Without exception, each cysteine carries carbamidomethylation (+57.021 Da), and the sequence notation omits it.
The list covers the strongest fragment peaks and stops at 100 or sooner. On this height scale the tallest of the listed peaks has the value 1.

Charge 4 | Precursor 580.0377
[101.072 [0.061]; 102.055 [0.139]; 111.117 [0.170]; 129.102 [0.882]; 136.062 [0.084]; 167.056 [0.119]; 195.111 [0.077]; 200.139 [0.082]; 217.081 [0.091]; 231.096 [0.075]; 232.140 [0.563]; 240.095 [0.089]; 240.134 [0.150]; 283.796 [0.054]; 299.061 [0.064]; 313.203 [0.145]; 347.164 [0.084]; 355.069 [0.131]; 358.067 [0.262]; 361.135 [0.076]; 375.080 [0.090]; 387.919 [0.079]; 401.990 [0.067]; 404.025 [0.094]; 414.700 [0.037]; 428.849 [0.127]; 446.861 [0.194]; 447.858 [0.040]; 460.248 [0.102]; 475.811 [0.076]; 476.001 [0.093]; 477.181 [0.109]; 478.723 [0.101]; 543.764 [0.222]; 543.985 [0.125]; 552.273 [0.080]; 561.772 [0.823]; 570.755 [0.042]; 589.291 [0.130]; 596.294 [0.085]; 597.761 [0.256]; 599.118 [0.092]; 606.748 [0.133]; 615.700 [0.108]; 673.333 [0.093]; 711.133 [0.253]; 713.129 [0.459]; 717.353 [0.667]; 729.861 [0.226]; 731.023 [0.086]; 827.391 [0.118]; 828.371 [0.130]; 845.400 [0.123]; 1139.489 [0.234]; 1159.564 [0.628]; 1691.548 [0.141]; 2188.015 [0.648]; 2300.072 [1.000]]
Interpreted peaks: 232.14 (y2 +GR); 347.16 (y3 +D); 460.25 (y4 +I); 589.29 (y5 +E); 717.35 (y7 +GA); 845.40 (y8 +Q); 729.86 (y13²⁺); 596.29 (y16³⁺ +AEK); 543.76 (b10²⁺); 827.39 (y8-H2O); 828.37 (y8-NH3); 414.70 (y8-NH3²⁺); 478.72 (b9-NH3²⁺); 101.07 (imm(Q)); 102.06 (imm(E))
Suggested sequence: KSEADAEKNLEEKQGAEIDGR
Conf.: fairly high
PTMs: none
Chemical formula: C94H157N29O39
Precursor error: +1.0 ppm
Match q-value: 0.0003
Residues whose order the peaks leave open: K1-D5, A6-K8, N9-L10, E11-K13, G15-A16, G20-R21

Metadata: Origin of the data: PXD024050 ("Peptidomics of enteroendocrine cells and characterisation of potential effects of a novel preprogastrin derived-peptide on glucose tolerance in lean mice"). Sample organism: Mus musculus. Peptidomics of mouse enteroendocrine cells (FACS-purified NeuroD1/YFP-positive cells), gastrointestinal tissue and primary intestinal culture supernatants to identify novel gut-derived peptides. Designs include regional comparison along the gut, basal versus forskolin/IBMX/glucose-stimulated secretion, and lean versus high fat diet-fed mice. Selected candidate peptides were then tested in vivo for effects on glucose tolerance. Sample preparation did not include digestion with a protease. Acquired on Q Exactive.